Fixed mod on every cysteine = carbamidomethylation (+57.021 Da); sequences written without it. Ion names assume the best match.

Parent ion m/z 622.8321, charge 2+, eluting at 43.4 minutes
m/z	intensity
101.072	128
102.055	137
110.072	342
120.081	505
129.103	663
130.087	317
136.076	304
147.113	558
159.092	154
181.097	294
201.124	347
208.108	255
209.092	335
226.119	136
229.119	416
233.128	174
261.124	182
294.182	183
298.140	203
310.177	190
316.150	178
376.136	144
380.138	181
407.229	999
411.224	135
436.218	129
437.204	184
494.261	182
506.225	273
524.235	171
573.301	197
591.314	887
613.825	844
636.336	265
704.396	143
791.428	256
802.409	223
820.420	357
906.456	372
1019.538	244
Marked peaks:
a(1) 101.072
y(1)-H2O 129.103
y(1)-NH3 130.087
Y immonium 136.076
y(1) 147.113
SL internal 201.124
b(2)-H2O 208.108
b(2)-NH3 209.092
b(2) 226.119
LD internal 229.119
PY-CO internal 233.128
PY internal 261.124
LDS-H2O internal 298.140
y(2) 310.177
LDS internal 316.150
y(3) 407.229
b(4)-H2O 436.218
b(4)-NH3 437.204
y(4) 494.261
b(5)-NH3 524.235
y(5)-H2O 573.301
y(5) 591.314
parent-H2O 2+ 613.825
b(6)-H2O 636.336
y(6) 704.396
y(7) 791.428
b(8)-H2O 820.420
y(8) 906.456
y(9) 1019.538
Hits:
#1 QPLDSLPSPYK [0.99]
PTMs: none
Elemental formula: C57H89N13O18
Calculated monoisotopic mass: 1243.6449 Da
Share of listed intensity explained: 79%
Backbone bonds with an ion: 9 of 10
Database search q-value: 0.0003
Order taken from the database: Q1-P2

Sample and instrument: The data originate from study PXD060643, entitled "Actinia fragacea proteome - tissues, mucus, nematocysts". Sample organism: Actinia fragacea. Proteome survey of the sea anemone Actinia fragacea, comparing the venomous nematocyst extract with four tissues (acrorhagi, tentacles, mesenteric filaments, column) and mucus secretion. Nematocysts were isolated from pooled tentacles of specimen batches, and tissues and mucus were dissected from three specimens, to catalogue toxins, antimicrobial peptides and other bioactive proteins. Sample details: extract: SDT buffer protein extract, trypsin digest. The enzyme used for digestion was trypsin. How were the spectra acquired? On Q Exactive HF, using HCD.